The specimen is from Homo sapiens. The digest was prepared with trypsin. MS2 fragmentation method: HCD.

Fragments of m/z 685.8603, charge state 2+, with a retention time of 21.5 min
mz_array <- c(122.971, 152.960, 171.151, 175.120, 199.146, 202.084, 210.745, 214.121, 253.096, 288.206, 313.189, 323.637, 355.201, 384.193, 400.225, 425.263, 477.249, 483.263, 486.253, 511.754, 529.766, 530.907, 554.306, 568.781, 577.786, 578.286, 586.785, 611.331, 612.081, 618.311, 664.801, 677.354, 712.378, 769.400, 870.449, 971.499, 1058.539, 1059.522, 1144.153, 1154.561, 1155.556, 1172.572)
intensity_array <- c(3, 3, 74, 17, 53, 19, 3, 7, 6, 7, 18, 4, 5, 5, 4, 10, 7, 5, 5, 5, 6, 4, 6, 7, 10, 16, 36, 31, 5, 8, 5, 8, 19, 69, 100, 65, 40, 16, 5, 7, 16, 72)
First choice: VVNSTTGTGEHLR
Est. probability: 99%
Runners-up: n/a
PTMs: none | Calculated monoisotopic mass: 1369.6950 Da | Precursor error: +8.1 ppm | Intensity explained: 90% | Bond coverage: 11 of 12 | From protein: Thrombospondin-2 (THBS2, P35442) | Position in protein: 1067-1079 | Species: Homo sapiens | Precursor neutral mass: 1369.706 Da | Order taken from the database: none
Explained peaks:
- a2, 171.15
- y1, 175.12
- b2, 199.15
- internal NS, 202.08
- internal VN, 214.12
- y2, 288.21
- b3, 313.19
- b4, 400.23
- y3, 425.26
- y9-H2O(2+), 477.25
- b5-H2O, 483.26
- y9(2+), 486.25
- y10(2+), 529.77
- y4, 554.31
- y11-H2O(2+), 577.79
- y11-NH3(2+), 578.29
- y11(2+), 586.79
- y5, 611.33
- precursor-NH3(2+), 677.35
- y6, 712.38
- y7, 769.40
- y8, 870.45
- y9, 971.50
- y10, 1058.54
- y11-H2O, 1154.56
- y11-NH3, 1155.56
- y11, 1172.57